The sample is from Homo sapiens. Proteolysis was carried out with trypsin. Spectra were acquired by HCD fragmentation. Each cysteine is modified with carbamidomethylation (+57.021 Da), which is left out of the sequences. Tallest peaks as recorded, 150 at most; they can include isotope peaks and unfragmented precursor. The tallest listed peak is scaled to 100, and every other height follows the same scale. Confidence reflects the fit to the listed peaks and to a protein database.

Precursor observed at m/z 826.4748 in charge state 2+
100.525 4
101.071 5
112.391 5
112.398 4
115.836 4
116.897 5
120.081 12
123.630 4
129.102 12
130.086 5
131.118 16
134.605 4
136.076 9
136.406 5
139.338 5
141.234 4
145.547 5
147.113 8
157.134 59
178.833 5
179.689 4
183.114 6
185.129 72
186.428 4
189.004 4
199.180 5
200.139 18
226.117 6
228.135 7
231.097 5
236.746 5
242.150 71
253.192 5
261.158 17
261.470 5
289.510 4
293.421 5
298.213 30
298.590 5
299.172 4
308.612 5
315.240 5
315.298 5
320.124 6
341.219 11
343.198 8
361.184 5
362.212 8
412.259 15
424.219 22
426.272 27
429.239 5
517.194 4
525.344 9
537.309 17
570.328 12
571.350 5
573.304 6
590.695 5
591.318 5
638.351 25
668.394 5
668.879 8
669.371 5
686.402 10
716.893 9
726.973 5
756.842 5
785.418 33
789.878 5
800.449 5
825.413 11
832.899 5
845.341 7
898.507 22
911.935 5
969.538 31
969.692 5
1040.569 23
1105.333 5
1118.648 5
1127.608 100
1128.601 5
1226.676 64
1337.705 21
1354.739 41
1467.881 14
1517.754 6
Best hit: AIIQVSAALFTLYNK, 0.99
Mods: none
Share of listed intensity explained: 69%
Source protein: Nck-associated protein 1-like (NCKAP1L, P55160)
Identified fragments: 101.07 = imm Q; 120.08 = imm F; 129.10 = y1-H2O; 130.09 = y1-NH3; 136.08 = imm Y; 147.11 = y1; 157.13 = a2; 185.13 = b2; 200.14 = QV-CO internal; 228.14 = QV internal; 242.15 = IQ internal; 261.16 = y2; 298.21 = b3; 341.22 = IQV internal; 343.20 = SAAL internal; 424.22 = y3; 426.27 = b4; 525.34 = b5; 537.31 = y4; 638.35 = y5; 785.42 = y6; 898.51 = y7; 969.54 = y8; 1040.57 = y9; 1127.61 = y10; 1226.68 = y11; 1337.71 = y12-NH3; 1354.74 = y12